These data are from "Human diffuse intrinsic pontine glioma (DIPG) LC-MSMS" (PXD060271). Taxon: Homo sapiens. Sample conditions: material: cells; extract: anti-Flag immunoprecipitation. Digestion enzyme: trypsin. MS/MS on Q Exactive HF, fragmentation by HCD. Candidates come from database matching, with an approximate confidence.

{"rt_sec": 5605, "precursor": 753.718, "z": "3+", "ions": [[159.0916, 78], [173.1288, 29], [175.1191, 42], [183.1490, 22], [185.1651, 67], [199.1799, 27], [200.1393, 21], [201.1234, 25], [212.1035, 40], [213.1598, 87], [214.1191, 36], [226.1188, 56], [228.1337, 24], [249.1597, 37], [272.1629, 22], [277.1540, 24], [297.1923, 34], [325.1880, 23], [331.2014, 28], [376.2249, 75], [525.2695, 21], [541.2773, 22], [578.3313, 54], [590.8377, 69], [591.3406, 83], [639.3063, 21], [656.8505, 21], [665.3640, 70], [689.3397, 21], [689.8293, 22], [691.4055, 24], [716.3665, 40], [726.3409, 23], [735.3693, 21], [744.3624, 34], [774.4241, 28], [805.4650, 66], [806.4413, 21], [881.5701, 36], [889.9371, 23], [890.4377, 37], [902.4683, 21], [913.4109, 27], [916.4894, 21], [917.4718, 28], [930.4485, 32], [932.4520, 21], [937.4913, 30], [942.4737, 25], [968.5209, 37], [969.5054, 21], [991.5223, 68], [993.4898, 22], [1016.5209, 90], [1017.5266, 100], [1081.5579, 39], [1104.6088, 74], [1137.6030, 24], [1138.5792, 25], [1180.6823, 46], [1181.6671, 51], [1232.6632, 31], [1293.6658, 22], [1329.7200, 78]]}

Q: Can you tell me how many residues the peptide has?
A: Residues: 19.

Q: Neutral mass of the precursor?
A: The neutral mass is 2258.132 Da, from (m/z − 1.00728) × 3.

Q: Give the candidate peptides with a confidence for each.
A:
1. VNESSLNWPQLE[+57.0215]NIGNFIK	90%

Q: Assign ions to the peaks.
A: 578.33 -> y5; 805.47 -> y7 +NI; 991.52 -> y8 +E[+57.0215]; 1104.61 -> y9 +L; 1232.66 -> y10 +Q; 1329.72 -> y11 +P; 665.36 -> y11^2+; 214.12 -> b2 +VN; 656.85 -> y11-NH3^2+; 726.34 -> b7-H2O; 913.41 -> b8-NH3; 525.27 -> int PQLE[+57.0215]; 159.09 -> W immonium